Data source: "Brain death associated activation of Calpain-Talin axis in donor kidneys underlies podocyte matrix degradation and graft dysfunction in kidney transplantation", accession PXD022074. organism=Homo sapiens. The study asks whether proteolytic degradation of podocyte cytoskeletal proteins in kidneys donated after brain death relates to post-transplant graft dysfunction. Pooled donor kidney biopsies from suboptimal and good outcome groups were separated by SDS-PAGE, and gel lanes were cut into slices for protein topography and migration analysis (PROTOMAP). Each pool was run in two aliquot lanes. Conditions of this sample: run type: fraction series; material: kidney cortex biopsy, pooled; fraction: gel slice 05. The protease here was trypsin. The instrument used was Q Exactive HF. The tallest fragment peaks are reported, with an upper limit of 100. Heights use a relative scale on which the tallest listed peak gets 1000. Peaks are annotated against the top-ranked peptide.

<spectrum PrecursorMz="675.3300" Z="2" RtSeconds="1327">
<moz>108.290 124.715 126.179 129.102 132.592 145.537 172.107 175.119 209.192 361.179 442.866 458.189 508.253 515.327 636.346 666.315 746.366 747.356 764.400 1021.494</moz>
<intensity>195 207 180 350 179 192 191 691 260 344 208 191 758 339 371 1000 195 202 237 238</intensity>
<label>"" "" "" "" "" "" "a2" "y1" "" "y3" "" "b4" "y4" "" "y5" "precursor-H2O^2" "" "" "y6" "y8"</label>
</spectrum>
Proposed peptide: QAEEQQKFGER
ID confidence: fairly confident, 90%
Other possibilities: nothing close
Theoretical neutral mass: 1348.6371 Da; Precursor error: +6.1 ppm; Intensity explained: 62%; Backbone bonds with an ion: 7 of 10; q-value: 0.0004